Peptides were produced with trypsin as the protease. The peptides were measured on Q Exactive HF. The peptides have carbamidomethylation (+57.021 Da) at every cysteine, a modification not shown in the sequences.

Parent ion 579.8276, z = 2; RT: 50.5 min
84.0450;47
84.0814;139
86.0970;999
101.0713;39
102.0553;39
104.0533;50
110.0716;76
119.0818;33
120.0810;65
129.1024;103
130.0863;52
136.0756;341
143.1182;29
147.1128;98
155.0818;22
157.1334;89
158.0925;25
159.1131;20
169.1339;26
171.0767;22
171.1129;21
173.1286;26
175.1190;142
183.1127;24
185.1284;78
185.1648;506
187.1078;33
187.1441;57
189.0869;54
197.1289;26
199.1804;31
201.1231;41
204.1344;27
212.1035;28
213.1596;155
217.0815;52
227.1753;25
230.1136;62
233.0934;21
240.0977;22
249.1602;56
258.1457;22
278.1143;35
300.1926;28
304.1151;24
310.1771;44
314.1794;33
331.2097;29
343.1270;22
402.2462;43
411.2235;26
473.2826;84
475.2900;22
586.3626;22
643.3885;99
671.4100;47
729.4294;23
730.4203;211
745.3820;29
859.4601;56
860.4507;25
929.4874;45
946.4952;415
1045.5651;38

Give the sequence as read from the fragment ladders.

The 2+ precursor at m/z 579.8276 corresponds to a neutral mass of 1157.641 Da.

Reading the y ions from the C-terminus, with water plus a proton (19.018) as the start:
y1 175.1190: +156.1012 = R
y ion 331.2097: +156.0907 = a gap that fits R, or G + V (order open)
y ion 402.2462: +71.0365 = A
y ion 473.2826: +71.0364 = A
y ion 586.3626: +113.0800 = L/I
y ion 643.3885: +57.0259 = G
y ion 730.4203: +87.0318 = S
y ion 859.4601: +129.0398 = E
y ion 946.4952: +87.0351 = S
y ion 1045.5651: +99.0699 = V
Difference between MH+ and the last y ion: 113.08 = L/I

b ions read from the N-terminal end; the starting point is a proton (1.007):
b2 213.1596: +212.1523 = a gap that fits L/I + V (order open)
b3 300.1926: +87.0330 = S

Combined: LVSESGLAA[156.0907 Da]R. These steps give only the mass of each gap. L = Leu or Ile.

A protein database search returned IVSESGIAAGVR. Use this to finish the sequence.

GV accounts for the 156.0907 gap (calc. 156.090).
Its calculated mass is 1157.640 Da, and the precursor gives 1157.641.

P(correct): 99%
Ion assignments:
- 84.05: imm. E-H2O
- 86.10: imm. L/I
- 102.06: imm. E
- 143.12: GI-CO internal
- 157.13: IA-CO internal
- 158.09: y1-NH3
- 159.11: VS-CO internal
- 171.11: GI internal
- 175.12: y1
- 185.13: IA internal
- 185.16: a2
- 187.11: VS internal
- 189.09: SE-CO internal
- 213.16: b2
- 217.08: SE internal
- 258.15: SGI internal
- 300.19: b3
- 304.12: SES internal
- 314.18: y3-NH3
- 331.21: y3
- 402.25: y4
- 411.22: b4-H2O
- 473.28: y5
- 586.36: y6
- 643.39: y7
- 730.42: y8
- 859.46: y9
- 946.50: y10
- 1045.57: y11